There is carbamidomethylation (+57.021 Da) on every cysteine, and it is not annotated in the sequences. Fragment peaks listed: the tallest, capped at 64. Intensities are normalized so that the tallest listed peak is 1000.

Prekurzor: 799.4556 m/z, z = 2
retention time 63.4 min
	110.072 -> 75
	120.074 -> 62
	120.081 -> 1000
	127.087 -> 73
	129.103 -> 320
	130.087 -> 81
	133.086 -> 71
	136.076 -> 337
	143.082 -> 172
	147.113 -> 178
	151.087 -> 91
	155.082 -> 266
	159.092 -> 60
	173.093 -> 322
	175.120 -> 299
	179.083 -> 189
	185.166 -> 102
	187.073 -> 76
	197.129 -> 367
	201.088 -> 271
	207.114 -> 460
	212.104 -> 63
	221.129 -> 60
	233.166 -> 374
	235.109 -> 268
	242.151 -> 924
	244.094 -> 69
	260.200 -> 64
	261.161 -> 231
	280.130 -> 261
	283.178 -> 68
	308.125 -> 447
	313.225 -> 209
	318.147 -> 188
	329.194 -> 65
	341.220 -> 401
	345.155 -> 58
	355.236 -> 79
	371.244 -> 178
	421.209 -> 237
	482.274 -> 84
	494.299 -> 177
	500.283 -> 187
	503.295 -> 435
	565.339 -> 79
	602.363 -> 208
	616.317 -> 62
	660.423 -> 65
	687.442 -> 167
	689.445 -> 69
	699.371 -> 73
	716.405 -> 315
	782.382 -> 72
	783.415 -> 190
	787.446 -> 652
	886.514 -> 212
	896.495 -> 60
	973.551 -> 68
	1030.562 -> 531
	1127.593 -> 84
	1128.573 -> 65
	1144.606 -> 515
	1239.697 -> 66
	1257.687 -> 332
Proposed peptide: AAVVINGSVANVGGTLR (prob. 99%)
Chemical formula: C68H120N22O22 | Precursor error: +1.2 ppm | Share of listed intensity explained: 40% | Bonds covered: 12 of 16 | Taxon: Homo sapiens | Order not shown by the fragments: G13-L16
Fragment annotation:
  242.151 b3+
  787.446 y8+
  1030.562 y11+
  1144.606 y12+
  503.295 y5+
  341.220 b4+
  1257.687 y13+
  716.405 y7+
  175.120 y1+
  886.514 y9+
  313.225 a4+
  602.363 y6+
  371.244 y3-H2O+
  143.082 b2+
  1127.593 y12-NH3+
  973.551 y10+

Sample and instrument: Taxonomy: Homo sapiens. The method of fragmentation was HCD.